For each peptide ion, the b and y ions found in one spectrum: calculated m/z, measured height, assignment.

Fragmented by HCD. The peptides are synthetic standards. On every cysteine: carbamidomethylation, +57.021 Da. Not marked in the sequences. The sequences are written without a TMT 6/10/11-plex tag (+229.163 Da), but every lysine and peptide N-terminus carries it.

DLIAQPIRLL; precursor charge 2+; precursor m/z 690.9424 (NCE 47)
mz:132.102 int:20 (y1)
mz:245.186 int:40 (y2)
mz:345.197 int:999 (b1)
mz:401.287 int:90 (y3)
mz:458.281 int:769 (b2)
mz:514.371 int:20 (y4)
mz:568.853 int:30 (b8++)
mz:571.365 int:739 (b3)
mz:611.424 int:160 (y5)
mz:642.402 int:569 (b4)
mz:739.482 int:30 (y6)
mz:770.461 int:360 (b5)
mz:810.520 int:130 (y7)
mz:867.514 int:10 (b6)
mz:923.604 int:110 (y8)
mz:980.598 int:20 (b7)
mz:1036.688 int:160 (y9)

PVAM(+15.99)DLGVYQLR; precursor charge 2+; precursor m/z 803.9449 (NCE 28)
mz:175.119 int:500 (y1)
mz:426.291 int:500 (b2)
mz:497.328 int:166 (b3)
mz:759.391 int:500 (b5)
mz:848.499 int:999 (y7)

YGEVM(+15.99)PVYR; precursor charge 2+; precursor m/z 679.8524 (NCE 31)
mz:175.119 int:874 (y1)
mz:393.234 int:500 (b1)
mz:534.303 int:375 (y4)
mz:579.298 int:749 (b3)
mz:678.366 int:624 (b4)
mz:780.407 int:250 (y6)
mz:825.401 int:999 (b5)
mz:966.471 int:375 (y8)
mz:1021.523 int:375 (b7)

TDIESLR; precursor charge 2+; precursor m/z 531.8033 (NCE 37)
mz:175.119 int:999 (y1)
mz:288.203 int:80 (y2)
mz:331.218 int:120 (b1)
mz:375.235 int:509 (y3)
mz:446.245 int:929 (b2)
mz:504.278 int:80 (y4)
mz:559.329 int:410 (b3)
mz:617.362 int:849 (y5)
mz:688.371 int:769 (b4)
mz:732.389 int:200 (y6)
mz:775.404 int:789 (b5)
mz:888.488 int:190 (b6)

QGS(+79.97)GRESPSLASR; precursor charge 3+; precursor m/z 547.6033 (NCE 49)
mz:175.119 int:999 (y1)
mz:262.151 int:150 (y2)
mz:315.682 int:70 (y6++)
mz:333.188 int:230 (y3)
mz:358.229 int:280 (b1)
mz:415.250 int:140 (b2)
mz:446.272 int:180 (y4)
mz:533.304 int:390 (y5)
mz:630.357 int:519 (y6)
mz:717.389 int:300 (y7)
mz:846.432 int:150 (y8)

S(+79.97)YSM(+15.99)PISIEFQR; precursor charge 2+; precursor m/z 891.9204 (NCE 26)
mz:175.119 int:609 (y1)
mz:303.178 int:80 (y2)
mz:397.169 int:609 (b1)
mz:450.246 int:609 (y3)
mz:579.289 int:250 (y4)
mz:647.264 int:80 (b3)
mz:692.373 int:160 (y5)
mz:779.405 int:370 (y6)
mz:794.299 int:160 (b4)
mz:989.541 int:999 (y8)
mz:1004.436 int:60 (b6)
mz:1136.577 int:110 (y9)
mz:1333.595 int:60 (b9)
mz:1386.672 int:70 (y11)

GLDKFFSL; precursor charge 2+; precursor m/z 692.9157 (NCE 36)
mz:219.134 int:50 (y2)
mz:287.192 int:180 (b1)
mz:400.276 int:170 (b2)
mz:436.784 int:270 (b4++)
mz:510.318 int:509 (b5++)
mz:515.303 int:999 (b3)
mz:583.852 int:689 (b6++)
mz:627.368 int:480 (b7++)
mz:870.529 int:390 (y5)
mz:872.561 int:20 (b4)
mz:985.556 int:80 (y6)
mz:1019.629 int:20 (b5)
mz:1098.640 int:70 (y7)
mz:1166.697 int:10 (b6)

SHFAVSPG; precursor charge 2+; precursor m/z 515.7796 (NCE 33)
mz:173.092 int:999 (y2)
mz:260.124 int:340 (y3)
mz:317.202 int:30 (b1)
mz:336.687 int:709 (b4++)
mz:386.221 int:180 (b5++)
mz:429.737 int:160 (b6++)
mz:454.261 int:300 (b2)
mz:478.264 int:20 (b7++)
mz:601.330 int:230 (b3)
mz:672.367 int:450 (b4)
mz:771.435 int:360 (b5)
mz:858.467 int:230 (b6)

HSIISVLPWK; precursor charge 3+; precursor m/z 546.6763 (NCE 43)
mz:184.118 int:20 (b1++)
mz:227.634 int:120 (b2++)
mz:284.176 int:210 (b3++)
mz:330.208 int:290 (y3++)
mz:340.718 int:90 (b4++)
mz:367.229 int:300 (b1)
mz:376.276 int:989 (y1)
mz:384.234 int:160 (b5++)
mz:433.768 int:10 (b6++)
mz:454.261 int:709 (b2)
mz:562.355 int:789 (y2)
mz:567.345 int:689 (b3)
mz:659.408 int:999 (y3)
mz:680.429 int:260 (b4)
mz:767.461 int:320 (b5)
mz:772.492 int:40 (y4)
mz:866.530 int:70 (b6)
mz:979.614 int:10 (b7)

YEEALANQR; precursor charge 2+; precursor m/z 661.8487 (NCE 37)
mz:175.119 int:300 (y1)
mz:303.178 int:110 (y2)
mz:393.234 int:210 (b1)
mz:417.220 int:40 (y3)
mz:488.258 int:100 (y4)
mz:522.276 int:250 (b2)
mz:601.342 int:90 (y5)
mz:651.319 int:519 (b3)
mz:672.379 int:350 (y6)
mz:722.356 int:999 (b4)
mz:801.421 int:320 (y7)
mz:835.440 int:689 (b5)
mz:906.477 int:410 (b6)
mz:930.464 int:350 (y8)
mz:1020.520 int:180 (b7)

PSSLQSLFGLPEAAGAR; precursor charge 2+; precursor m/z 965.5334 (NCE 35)
mz:175.119 int:839 (y1)
mz:246.156 int:60 (y2)
mz:303.178 int:140 (y3)
mz:374.215 int:190 (y4)
mz:414.255 int:450 (b2)
mz:445.252 int:909 (y5)
mz:501.287 int:749 (b3)
mz:574.294 int:70 (y6)
mz:614.371 int:579 (b4)
mz:671.347 int:879 (y7)
mz:742.430 int:869 (b5)
mz:784.431 int:170 (y8)
mz:802.426 int:60 (y16++)
mz:829.462 int:809 (b6)
mz:841.453 int:579 (y9)
mz:942.546 int:709 (b7)
mz:988.521 int:769 (y10)
mz:1089.614 int:470 (b8)
mz:1101.605 int:430 (y11)
mz:1146.636 int:999 (b9)
mz:1188.637 int:919 (y12)
mz:1259.720 int:989 (b10)
mz:1316.696 int:669 (y13)
mz:1429.780 int:370 (y14)
mz:1485.815 int:170 (b12)
mz:1516.812 int:420 (y15)
mz:1556.852 int:80 (b13)
mz:1603.844 int:310 (y16)

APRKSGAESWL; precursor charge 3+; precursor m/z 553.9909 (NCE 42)
mz:132.102 int:490 (y1)
mz:277.684 int:80 (b3++)
mz:301.207 int:470 (b1)
mz:318.181 int:150 (y2)
mz:528.340 int:60 (b6++)
mz:563.858 int:160 (b7++)
mz:628.380 int:999 (b8++)
mz:671.896 int:589 (b9++)
mz:680.383 int:110 (y10++)
mz:764.935 int:40 (b10++)
mz:1255.752 int:30 (b8)
mz:1342.784 int:30 (b9)

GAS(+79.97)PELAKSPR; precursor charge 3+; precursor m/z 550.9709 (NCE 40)
mz:175.119 int:290 (y1)
mz:272.172 int:140 (y2)
mz:287.192 int:120 (b1)
mz:358.229 int:190 (b2)
mz:358.734 int:40 (y4++)
mz:359.204 int:70 (y3)
mz:394.253 int:110 (y5++)
mz:450.795 int:390 (y6++)
mz:515.316 int:50 (y7++)
mz:525.227 int:30 (b3)
mz:563.843 int:999 (y8++)
mz:751.323 int:70 (b5)
mz:787.499 int:50 (y5)
mz:900.583 int:30 (y6)
mz:1126.678 int:20 (y8)